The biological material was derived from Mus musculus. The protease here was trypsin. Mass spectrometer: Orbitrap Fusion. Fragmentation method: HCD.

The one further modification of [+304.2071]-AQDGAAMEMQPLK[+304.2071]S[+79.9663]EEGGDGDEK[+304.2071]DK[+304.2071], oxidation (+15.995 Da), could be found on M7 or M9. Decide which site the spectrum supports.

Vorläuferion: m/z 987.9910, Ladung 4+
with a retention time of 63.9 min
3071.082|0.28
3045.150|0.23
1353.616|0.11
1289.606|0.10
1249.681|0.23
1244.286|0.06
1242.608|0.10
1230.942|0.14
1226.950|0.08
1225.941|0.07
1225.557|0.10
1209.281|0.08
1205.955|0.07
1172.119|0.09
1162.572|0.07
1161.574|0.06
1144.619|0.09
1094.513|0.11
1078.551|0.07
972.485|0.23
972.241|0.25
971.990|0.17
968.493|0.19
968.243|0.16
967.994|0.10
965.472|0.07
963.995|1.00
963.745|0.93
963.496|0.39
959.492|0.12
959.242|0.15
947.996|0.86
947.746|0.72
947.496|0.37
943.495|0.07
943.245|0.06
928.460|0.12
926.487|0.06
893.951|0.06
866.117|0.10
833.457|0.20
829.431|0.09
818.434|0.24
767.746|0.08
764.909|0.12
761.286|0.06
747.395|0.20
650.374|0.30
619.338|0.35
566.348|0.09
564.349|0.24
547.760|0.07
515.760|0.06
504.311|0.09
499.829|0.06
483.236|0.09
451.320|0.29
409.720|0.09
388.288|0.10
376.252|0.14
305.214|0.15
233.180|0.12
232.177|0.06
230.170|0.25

M7, not M9, is consistent with b7 at 965.472 and b8 at 1094.513. The modification is on M7: [+304.2071]-AQDGAAM[+15.9949]EMQPLK[+304.2071]S[+79.9663]EEGGDGDEK[+304.2071]DK[+304.2071].

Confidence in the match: high
Peak identities: precursor-H3PO4++++ 13C2 (963.995) | precursor-H3PO4++++ 13C (963.745) | precursor-H3PO4++++ (963.496) | b3 (619.338) | y6++ (650.374) | y1 (451.320) | precursor-CH4SO++++ 13C (972.241) | b6 (818.434) | y4++ (564.349) | y15-H3PO4++ (1249.681) | precursor-CH4SO++++ 13C2 (972.485) | b5 (747.395) | precursor-CH4SO++++ (971.990) | cleaved tag (305.214) | b1 (376.252) | y12-H3PO4++ (928.460) | y9++ (764.909) | b10 (1353.616) | b8 (1094.513) | y15+++ (866.117) | b10-CH4SO (1289.606) | b9 (1225.557) | y10++ (829.431) | b2 (504.311) | y13-H3PO4++ (1144.619) | y2 (566.348) | b7 (965.472) | y3++ (499.829) | y11++ (893.951)